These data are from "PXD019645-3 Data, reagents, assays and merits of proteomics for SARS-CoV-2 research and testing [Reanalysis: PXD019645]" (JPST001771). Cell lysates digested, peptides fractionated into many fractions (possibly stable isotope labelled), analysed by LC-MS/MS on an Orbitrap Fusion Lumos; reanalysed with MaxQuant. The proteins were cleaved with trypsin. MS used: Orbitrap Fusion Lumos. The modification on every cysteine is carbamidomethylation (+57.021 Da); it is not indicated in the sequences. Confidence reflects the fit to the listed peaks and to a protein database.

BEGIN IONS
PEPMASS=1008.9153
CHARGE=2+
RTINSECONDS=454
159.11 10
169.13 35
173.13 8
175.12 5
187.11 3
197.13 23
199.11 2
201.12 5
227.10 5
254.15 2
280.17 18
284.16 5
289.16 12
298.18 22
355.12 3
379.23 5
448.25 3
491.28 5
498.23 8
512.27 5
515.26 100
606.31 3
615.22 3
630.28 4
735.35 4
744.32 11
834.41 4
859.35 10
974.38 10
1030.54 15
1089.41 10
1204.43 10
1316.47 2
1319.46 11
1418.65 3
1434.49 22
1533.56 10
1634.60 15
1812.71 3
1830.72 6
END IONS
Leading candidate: SVPVTVDDDDDDNDPENR - very high, 99%
Modified residues: none
Monoisotopic mass: 2015.8192 Da
Backbone bonds with an ion: 15 of 17
Fragment matches: a2 = 159.11; int VP-CO = 169.13; int VT-CO = 173.13; y1 = 175.12; b2 = 187.11; int VP = 197.13; int PE-CO = 199.11; int VT = 201.12; int PE = 227.10; int PVT-H2O = 280.17; b3 = 284.16; y2 = 289.16; int PVT = 298.18; y4-NH3 = 498.23; int PVTVD = 512.27; y4 = 515.26; y5 = 630.28; y6 = 744.32; y7 = 859.35; y8 = 974.38; y9 = 1089.41; y10 = 1204.43; y11 = 1319.46; y12 = 1434.49; y13 = 1533.56; y14 = 1634.60; y16-H2O = 1812.71; y16 = 1830.72